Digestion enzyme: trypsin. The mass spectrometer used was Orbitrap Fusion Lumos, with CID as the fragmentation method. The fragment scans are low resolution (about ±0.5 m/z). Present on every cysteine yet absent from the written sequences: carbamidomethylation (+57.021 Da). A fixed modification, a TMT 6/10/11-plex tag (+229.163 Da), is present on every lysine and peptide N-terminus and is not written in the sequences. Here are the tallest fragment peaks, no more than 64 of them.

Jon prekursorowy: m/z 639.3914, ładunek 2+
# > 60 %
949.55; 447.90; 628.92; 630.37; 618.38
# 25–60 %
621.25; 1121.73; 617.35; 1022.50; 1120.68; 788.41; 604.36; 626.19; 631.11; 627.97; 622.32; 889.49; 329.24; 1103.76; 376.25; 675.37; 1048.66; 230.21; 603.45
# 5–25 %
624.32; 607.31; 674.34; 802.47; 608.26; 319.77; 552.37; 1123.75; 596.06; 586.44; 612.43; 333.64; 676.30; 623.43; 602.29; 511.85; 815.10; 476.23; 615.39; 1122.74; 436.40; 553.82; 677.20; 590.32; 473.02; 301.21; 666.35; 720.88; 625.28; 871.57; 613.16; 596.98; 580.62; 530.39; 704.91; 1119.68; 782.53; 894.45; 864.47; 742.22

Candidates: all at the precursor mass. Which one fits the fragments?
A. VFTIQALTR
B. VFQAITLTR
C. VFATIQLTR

B
b and y ions matched in the spectrum: 7 for A, 11 for B and 7 for C.

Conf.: high, 99%
Fragment matches:
a1: 301.21
b1: 329.24
b2: 476.23
b3-H2O or y5-NH3: 586.44
y5: 603.45
b3: 604.36
precursor-H2O(2+): 630.37
y6: 674.34
b4: 675.37
b5: 788.41
y7: 802.47
b6-H2O: 871.57
b6: 889.49
y8: 949.55
b8: 1103.76